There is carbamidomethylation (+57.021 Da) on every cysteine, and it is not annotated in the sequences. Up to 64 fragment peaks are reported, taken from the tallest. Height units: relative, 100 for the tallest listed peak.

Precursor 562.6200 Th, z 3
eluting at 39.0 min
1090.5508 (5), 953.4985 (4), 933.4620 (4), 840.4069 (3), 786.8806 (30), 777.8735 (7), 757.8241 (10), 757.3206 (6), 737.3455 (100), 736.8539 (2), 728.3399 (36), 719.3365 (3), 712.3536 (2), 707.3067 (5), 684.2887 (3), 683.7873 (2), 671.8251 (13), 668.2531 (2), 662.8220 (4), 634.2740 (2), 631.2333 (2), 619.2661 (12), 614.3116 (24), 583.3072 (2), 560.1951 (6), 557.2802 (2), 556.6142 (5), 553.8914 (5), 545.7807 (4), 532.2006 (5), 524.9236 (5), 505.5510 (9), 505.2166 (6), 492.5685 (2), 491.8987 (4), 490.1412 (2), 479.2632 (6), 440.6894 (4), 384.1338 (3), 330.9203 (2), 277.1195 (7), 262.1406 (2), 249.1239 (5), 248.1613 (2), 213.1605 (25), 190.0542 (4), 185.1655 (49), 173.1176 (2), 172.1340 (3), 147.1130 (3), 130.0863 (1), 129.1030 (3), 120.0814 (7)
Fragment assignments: 737.3455: y12^2 | 185.1655: a2 | 728.3399: y12-H2O^2 | 786.8806: y13^2 | 213.1605: b2 | 614.3116: y10^2 | 671.8251: y11^2 | 777.8735: y13-H2O^2 | 120.0814: immonium F | 556.6142: precursor-H2O^3 | 249.1239: int. FT | 1090.5508: y9 | 524.9236: y13^3 | 491.8987: y12^3 | 545.7807: y9^2 | 662.8220: y11-H2O^2 | 953.4985: y8 | 129.1030: y1-H2O | 384.1338: int. MN[+0.9840]H | 840.4069: y7 | 147.1130: y1 | 712.3536: y6 | 583.3072: y5 | 248.1613: y2 | 130.0863: y1-NH3
Peptide call: IVMN[+0.9840]HHLQETSFTK
Confidence: fairly confident
Modified residues: deamidation on N4 | Chemical formula: C74H116N20O23S | Monoisotopic mass: 1684.8243 Da | Precursor mass error: +8.2 ppm | Source protein: Translationally-controlled tumor protein (TPT1, P13693) | Taxon: Homo sapiens

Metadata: Organism(s): Homo sapiens. Fragmentation = HCD.